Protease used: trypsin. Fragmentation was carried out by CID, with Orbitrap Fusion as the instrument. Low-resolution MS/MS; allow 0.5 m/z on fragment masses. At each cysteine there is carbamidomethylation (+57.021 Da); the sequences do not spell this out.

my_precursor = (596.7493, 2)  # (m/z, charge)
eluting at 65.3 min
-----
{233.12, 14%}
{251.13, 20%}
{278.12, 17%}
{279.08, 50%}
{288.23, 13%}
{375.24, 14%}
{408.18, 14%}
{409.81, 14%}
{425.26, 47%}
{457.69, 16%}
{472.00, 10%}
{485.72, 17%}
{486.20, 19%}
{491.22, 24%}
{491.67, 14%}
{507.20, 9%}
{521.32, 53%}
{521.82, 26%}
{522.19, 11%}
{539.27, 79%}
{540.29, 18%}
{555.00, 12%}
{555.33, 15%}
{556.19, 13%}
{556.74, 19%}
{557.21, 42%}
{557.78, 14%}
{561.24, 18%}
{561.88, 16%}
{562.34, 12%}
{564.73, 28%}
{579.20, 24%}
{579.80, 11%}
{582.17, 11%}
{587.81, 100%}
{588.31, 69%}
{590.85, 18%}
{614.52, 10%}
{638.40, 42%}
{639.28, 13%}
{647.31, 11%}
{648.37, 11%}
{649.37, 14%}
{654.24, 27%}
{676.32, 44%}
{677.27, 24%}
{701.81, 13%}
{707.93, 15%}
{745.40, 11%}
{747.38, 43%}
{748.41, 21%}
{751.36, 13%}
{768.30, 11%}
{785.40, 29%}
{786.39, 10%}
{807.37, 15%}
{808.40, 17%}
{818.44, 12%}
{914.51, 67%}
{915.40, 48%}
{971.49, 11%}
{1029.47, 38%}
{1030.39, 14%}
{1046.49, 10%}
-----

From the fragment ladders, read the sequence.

The precursor is at m/z 596.7493, its charge is 2+, and its neutral mass is 1191.484 Da.

The y series is read from the C-terminus and starts from water plus a proton (19.018):
y2 278.12: +259.10 = perhaps C(+57.02) + V, or K/Q + M (order unknown)
y3 425.26: +147.14 = F
y4 539.27: +114.01 = N
y5 638.40: +99.13 = V
y6 785.40: +147.00 = maybe F, or M(+15.99)
y7 914.51: +129.11 = E
y8 1029.47: +114.96 = D
Mass difference, last y ion to MH+: 163.02 = Y

b series | from N-terminus | start H+ (1.007):
b2 279.08: +278.07 = perhaps D + Y, or F + M, or M + M(+15.99) (order unknown)
b3 408.18: +129.10 = E
b4 555.33: +147.15 = maybe F, or M(+15.99)
b5 654.24: +98.91 = V
b6 768.30: +114.06 = N
b8 1046.49: +278.19 = perhaps D + Y, or F + M, or M + M(+15.99) (order unknown)
Difference between MH+ less water and the last b ion: 127.99 = K/Q

Given the precursor mass, the b ion at 1046.49 and the y ion at 278.12 break bonds that are 131.11 apart: M

Partial sequence: YDE{147.15}VNFM(K/Q).

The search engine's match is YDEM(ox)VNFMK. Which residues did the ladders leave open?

Gap 147.15 -> M(ox) (147.035)
Its calculated mass is 1191.494 Da, and the precursor gives 1191.484.

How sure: 99%
Fragment matches:
278.12  y2
425.26  y3
539.27  y4
638.40  y5
785.40  y6
914.51  y7
457.69  y7++
1029.47  y8
279.08  b2
408.18  b3
555.33  b4
654.24  b5
768.30  b6
1046.49  b8
251.13  a2
587.81  prec-H2O++
540.29  y4 isotope
639.28  y5 isotope
786.39  y6 isotope
1030.39  y8 isotope